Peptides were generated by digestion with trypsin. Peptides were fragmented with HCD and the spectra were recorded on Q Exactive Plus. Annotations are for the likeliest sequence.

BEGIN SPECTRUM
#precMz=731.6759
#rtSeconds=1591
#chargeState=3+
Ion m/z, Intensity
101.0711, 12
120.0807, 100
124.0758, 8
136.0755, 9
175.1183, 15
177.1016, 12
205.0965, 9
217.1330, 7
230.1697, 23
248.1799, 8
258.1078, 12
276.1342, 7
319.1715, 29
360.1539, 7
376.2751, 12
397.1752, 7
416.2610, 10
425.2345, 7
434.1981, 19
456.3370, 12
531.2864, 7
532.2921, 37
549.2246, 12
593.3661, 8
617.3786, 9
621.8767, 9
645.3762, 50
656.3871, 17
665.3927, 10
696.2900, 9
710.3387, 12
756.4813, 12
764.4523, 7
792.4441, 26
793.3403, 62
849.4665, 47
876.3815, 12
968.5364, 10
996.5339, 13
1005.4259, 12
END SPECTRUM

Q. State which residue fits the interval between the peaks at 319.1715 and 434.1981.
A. Difference 115.0266, in line with aspartate (D) (residue mass 115.0269).

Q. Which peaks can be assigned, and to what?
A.
m/z 175.1183: y1
m/z 319.1715: y3
m/z 434.1981: y4
m/z 549.2246: y5
m/z 696.2900: y6
m/z 793.3403: y7
m/z 397.1752: y7++
m/z 532.2921: b3
m/z 645.3762: b4
m/z 792.4441: b5
m/z 849.4665: b6
m/z 996.5339: b7
m/z 876.3815: y8-CH4SO
m/z 1005.4259: y9-CH4SO
m/z 617.3786: a4
m/z 764.4523: a5
m/z 968.5364: a7
m/z 710.3387: prec-CH4SO+++
m/z 177.1016: int. FG-CO
m/z 205.0965: int. FG
m/z 258.1078: int. QE
m/z 276.1342: int. FQ
m/z 360.1539: int. PFD
m/z 101.0711: Q immonium
m/z 120.0807: F immonium
m/z 230.1697: intact tag

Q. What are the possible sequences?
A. (tmt)-SSQLFGFQEM(ox)PFDDSGR (almost certain, 99%)

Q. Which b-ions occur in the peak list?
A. b3, b4, b5, b6 and b7.

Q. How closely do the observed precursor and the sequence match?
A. Calc. m/z 731.6755, error +0.5 ppm.

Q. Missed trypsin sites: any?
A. No missed sites.

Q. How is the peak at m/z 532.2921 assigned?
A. The identity of the m/z 532.2921 peak is b3: the first 3 residues (SSQ), charge 1+.